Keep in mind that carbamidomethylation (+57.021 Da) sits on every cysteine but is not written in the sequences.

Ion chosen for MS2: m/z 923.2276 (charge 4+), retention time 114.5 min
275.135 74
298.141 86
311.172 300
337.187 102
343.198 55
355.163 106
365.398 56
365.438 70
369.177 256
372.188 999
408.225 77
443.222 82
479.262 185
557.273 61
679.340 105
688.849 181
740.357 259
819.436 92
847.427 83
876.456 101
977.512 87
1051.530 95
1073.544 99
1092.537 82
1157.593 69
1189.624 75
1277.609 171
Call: LPLSLSGFTAGM[Oxidation]NALVEANKDLAAAPAPAAAPAEAPQQ (tentative, 60%)
Observed mass: 3688.881 Da
Interpreted peaks: 275.135 [y2], 372.188 [y3], 443.222 [y4], 740.357 [y7], 1051.530 [y22^2+], 1157.593 [y24^2+], 1073.544 [b21^2+], 355.163 [y3-NH3], 1092.537 [y23-NH3^2+], 298.141 [internal-PAE], 311.172 [internal-AAAP], 337.187 [internal-APAP], 369.177 [internal-APAE], 408.225 [internal-PAPAA], 479.262 [internal-PAPAAA]

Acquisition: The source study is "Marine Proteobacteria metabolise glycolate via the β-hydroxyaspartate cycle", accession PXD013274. Species sampled: Paracoccus denitrificans PD1222. Sample conditions: strain: PD1222; material: cells; time: mid-exponential phase; extract: SDS lysate, tryptic peptides (SP3). Peptides were generated by digestion with trypsin. Acquisition was done on Q Exactive.